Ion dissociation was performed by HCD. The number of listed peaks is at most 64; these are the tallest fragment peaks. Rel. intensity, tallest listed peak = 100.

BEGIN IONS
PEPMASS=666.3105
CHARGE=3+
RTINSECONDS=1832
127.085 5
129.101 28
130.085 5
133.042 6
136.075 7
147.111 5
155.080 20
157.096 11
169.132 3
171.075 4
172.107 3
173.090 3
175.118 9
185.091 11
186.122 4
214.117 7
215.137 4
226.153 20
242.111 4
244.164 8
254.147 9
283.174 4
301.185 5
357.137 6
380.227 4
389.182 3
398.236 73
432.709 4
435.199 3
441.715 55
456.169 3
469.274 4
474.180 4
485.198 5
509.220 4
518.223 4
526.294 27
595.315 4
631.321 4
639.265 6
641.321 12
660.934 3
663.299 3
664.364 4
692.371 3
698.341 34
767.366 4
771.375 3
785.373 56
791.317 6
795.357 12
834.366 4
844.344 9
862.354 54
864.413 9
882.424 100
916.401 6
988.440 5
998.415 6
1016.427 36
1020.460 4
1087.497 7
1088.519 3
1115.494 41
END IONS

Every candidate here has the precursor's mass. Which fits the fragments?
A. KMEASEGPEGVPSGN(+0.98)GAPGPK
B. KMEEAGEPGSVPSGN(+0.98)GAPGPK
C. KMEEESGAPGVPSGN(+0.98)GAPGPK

C fits best. b and y ions that find a matching peak: 14 for A, 15 for B and 17 for C.

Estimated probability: 0.99
Fragment annotation: int PG-28 127.085, y1-18 129.101, y1-17 130.085, y1 147.111, int PG 155.080, int GV 157.096, int PS 185.091, y2-18 226.153, int PSG 242.111, y2 244.164, int PGV 254.147, y3-18 283.174, y3 301.185, int PSGN(+0.98) 357.137, y4-18 380.227, b3 389.182, y4 398.236, y10-18(2+) 432.709, y10(2+) 441.715, y5 469.274, int PSGN(+0.98)GA 485.198, b4 518.223, y6 526.294, y7 641.321, y8 698.341, y9-18 767.366, y9 785.373, b7 791.317, b8-18 844.344, b8 862.354, y10-18 864.413, y10 882.424, b10-18 998.415, b10 1016.427, a11 1087.497, b11 1115.494